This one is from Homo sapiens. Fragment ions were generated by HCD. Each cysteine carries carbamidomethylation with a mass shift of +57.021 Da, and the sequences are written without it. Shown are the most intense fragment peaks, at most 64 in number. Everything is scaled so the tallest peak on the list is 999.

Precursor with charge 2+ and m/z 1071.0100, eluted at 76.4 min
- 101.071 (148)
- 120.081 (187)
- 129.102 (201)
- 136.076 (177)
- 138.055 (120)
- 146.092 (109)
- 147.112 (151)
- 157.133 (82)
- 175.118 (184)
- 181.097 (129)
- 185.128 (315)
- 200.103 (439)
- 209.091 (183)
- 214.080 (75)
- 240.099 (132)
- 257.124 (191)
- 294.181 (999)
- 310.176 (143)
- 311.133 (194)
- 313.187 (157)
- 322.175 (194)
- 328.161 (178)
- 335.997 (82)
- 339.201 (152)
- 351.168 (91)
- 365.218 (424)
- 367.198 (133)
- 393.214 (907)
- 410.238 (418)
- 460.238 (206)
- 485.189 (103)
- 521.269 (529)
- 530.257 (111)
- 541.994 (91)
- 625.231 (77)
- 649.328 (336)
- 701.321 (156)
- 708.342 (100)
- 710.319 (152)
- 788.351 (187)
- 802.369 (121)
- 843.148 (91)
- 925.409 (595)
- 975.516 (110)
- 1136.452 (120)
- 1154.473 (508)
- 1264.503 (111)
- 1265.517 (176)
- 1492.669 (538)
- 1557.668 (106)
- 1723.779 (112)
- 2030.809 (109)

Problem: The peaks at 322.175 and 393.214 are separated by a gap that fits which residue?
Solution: The spacing of 71.039 matches alanine (A), whose residue mass is 71.037.

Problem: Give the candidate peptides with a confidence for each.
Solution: [Gln->pyro-Glu]-QPIAQQPLQGGDHSGNYGYK (0.99)

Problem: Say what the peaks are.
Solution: 294.181 [a3], 393.214 [b4], 925.409 [y8], 1492.669 [y14], 521.269 [b5], 1154.473 [y11], 200.103 [internal-AQ], 365.218 [a4], 410.238 [internal-PIAQ], 649.328 [b6], 185.128 [internal-IA], 129.102 [y1-H2O], 322.175 [b3], 257.124 [internal-QQ], 788.351 [y7], 209.091 [b2], 328.161 [internal-AQQ], 136.076 [Y immonium], 1265.517 [y12-NH3], 313.187 [internal-IAQ], 701.321 [y6], 339.201 [internal-QPL], 147.112 [y1], 101.071 [Q immonium], 310.176 [y2], 367.198 [y3], 181.097 [a2], 802.369 [y15-NH3^2], 530.257 [y4], 157.133 [internal-IA-CO]